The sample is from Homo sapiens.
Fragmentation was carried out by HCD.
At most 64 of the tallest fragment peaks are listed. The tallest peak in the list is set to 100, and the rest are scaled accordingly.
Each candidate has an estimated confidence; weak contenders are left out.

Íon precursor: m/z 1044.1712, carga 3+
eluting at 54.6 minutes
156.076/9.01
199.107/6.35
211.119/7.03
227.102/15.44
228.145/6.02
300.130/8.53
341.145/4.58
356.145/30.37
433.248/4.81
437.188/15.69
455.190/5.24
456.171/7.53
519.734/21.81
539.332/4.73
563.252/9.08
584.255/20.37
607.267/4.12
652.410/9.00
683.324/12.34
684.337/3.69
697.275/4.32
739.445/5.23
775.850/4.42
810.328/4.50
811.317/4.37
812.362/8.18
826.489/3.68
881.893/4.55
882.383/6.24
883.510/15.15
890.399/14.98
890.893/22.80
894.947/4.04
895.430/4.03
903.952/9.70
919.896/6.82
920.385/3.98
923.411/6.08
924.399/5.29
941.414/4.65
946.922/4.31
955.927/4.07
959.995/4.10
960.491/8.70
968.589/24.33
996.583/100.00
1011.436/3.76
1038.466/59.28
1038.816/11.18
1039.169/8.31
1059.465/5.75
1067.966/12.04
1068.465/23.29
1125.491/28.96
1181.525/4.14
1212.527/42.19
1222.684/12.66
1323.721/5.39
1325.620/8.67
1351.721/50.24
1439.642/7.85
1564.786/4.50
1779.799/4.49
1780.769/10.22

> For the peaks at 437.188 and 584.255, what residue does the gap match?
The peaks are 147.067 apart, matching phenylalanine (F) with residue mass 147.068.

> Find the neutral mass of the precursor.
Multiplying (m/z − 1.00728) by 3 gives a neutral mass of 3129.492 Da.

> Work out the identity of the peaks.
156.08 y1 +H
300.13 y3 +SG
437.19 y4 +H
584.26 y5 +F
683.32 y6 +V
812.36 y7 +E
941.41 y8 +E
1038.47 y9 +P
519.73 y9++
1125.49 y10 +S
563.25 y10++
1212.53 y11 +S
1325.62 y12 +L
1439.64 y13 +N
1779.80 y16 +PDQ
890.40 y16++
1067.97 y19++ +PEE
228.15 b2 +AR
539.33 b5 +PTI
652.41 b6 +L
739.45 b7 +S
826.49 b8 +S
883.51 b9 +G
996.58 b10 +L
1222.68 b12 +PE
1351.72 b13 +E
960.00 b18++
923.41 y8-H2O
775.85 y14-NH3++
881.89 y16-NH3++
1059.47 y19-NH3++
211.12 b2-NH3
433.25 b9-H2O++
894.95 b17-NH3++
968.59 a10
1323.72 a13
199.11 int(PT)
227.10 int(PE)
341.15 int(PDQ)
356.15 int(PEE)
455.19 int(PDQN)
890.89 y16++ iso1
960.49 b18++ iso1
1068.47 y19++ iso1

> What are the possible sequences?
ARPTILSSGLPEEPDQNLSSPEEVFHSGH
P(correct): 99%

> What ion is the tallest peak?
Peak m/z 996.583 -> b10: the first 10 residues (ARPTILSSGL), charge 1+.

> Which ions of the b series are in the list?
b2, b5, b6, b7, b8, b9, b10, b12, b13 and b18.

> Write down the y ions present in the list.
y1, y3, y4, y5, y6, y7, y8, y9, y10, y11, y12, y13, y16 and y19.